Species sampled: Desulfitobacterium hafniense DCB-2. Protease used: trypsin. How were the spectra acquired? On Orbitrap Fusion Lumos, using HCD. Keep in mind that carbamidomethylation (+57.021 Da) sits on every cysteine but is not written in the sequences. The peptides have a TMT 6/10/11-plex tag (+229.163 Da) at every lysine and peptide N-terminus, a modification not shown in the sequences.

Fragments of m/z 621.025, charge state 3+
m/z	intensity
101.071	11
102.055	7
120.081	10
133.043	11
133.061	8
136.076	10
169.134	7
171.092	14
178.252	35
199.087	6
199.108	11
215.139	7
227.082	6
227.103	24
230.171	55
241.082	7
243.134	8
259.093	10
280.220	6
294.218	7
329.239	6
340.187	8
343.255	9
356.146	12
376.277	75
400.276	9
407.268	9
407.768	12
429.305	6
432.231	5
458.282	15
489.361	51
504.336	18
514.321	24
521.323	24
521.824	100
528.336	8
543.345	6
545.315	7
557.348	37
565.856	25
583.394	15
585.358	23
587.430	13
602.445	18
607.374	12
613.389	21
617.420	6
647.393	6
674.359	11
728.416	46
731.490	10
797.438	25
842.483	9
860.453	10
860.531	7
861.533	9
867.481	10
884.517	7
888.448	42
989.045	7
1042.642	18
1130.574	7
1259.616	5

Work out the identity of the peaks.
y1 376.277
y2 489.361
y3 602.445
y4 731.490
y5 860.531
b1 343.255
b3 514.321
b4 613.389
b5 728.416
b6 888.448
b8 1130.574
b9 1259.616
a2 429.305
a6 860.453
imm E 102.055
imm C(cam) 133.043
cleaved tag 230.171

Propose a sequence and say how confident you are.
LNGVDCIEELLK (prob. 99%)